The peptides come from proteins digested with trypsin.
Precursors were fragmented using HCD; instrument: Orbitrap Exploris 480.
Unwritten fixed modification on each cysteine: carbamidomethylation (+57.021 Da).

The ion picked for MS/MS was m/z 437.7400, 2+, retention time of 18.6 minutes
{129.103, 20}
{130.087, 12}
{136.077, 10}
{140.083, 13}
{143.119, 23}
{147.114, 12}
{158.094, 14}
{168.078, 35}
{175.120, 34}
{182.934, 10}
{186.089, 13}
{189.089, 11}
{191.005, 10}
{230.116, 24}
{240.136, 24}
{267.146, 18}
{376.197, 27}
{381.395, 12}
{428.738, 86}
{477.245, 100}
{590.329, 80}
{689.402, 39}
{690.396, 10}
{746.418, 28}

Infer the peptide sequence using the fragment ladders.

In neutral form, the 2+ precursor at m/z 437.7400 has a mass of 873.465 Da.

The y-ion series, read from the C-terminus, with a start of 19.018 (water plus a proton):
y1 175.120: +156.102 = R
y3 376.197: +201.077 = a mass that would fit N + S
y4 477.245: +101.048 = T
y5 590.329: +113.084 = L/I
y6 689.402: +99.073 = V
y7 746.418: +57.016 = G
Taking the last y ion from MH+ leaves 128.05 = Q

Result: QGVLT(201.077 Da)R, incomplete where a mass is shown. L = Leu or Ile.

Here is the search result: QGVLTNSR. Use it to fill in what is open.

NS weighs 201.075, for the gap of 201.077.
Peptide mass: 873.467 Da (calculated).

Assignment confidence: secure
Fragment annotation: 158.094: a2; 168.078: b2-18; 175.120: y1; 186.089: b2; 267.146: b3-18; 376.197: y3; 428.738: p-18^2; 477.245: y4; 590.329: y5; 689.402: y6; 746.418: y7